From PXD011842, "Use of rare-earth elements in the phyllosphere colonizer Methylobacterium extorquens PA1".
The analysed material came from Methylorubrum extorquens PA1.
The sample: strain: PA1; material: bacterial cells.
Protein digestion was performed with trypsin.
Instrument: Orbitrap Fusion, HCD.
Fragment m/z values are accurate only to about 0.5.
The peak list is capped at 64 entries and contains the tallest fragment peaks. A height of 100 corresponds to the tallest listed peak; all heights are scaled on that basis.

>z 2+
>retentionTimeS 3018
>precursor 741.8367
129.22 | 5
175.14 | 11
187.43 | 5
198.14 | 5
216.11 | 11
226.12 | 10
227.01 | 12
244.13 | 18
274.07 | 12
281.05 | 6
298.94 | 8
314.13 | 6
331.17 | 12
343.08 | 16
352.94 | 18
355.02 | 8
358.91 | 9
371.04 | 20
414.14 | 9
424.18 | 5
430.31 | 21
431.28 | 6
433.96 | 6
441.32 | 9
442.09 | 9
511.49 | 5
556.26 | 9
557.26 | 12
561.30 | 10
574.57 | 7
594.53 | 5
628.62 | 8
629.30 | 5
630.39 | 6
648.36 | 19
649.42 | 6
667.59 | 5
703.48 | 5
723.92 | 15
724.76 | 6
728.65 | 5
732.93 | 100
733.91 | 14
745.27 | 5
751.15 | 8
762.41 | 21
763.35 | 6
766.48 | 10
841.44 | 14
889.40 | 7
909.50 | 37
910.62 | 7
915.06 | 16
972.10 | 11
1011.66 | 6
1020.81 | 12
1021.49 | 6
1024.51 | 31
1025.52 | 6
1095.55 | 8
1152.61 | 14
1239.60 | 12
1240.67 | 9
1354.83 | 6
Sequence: QDSGADFNSMGVVR [99%]
Molecular formula: C60H95N19O23S; Monoisotopic mass: 1481.6569 Da; Error: +1.3 ppm; Matched intensity: 61%; Bonds covered: 11 of 13; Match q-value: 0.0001; Organism: Methylorubrum extorquens; Precursor neutral mass: 1481.659 Da; Stretches of unproven order: Q1-D2, G11-V12
Fragment ions: 175.14 is y1, 216.11 is a2, 226.12 is b2-H2O, 227.01 is b2-NH3, 244.13 is b2, 274.07 is y2, 314.13 is b3-NH3, 331.17 is b3, 371.04 is b4-NH3, 430.31 is y4, 441.32 is b5-H2O, 442.09 is b5-NH3, 556.26 is b6-H2O, 557.26 is b6-NH3, 561.30 is y5, 630.39 is y6-H2O, 648.36 is y6, 649.42 is y6+i, 732.93 is parent-H2O^2, 762.41 is y7, 763.35 is y7+i, 909.50 is y8, 910.62 is y8+i, 1024.51 is y9, 1095.55 is y10, 1152.61 is y11, 1239.60 is y12, 1240.67 is y12+i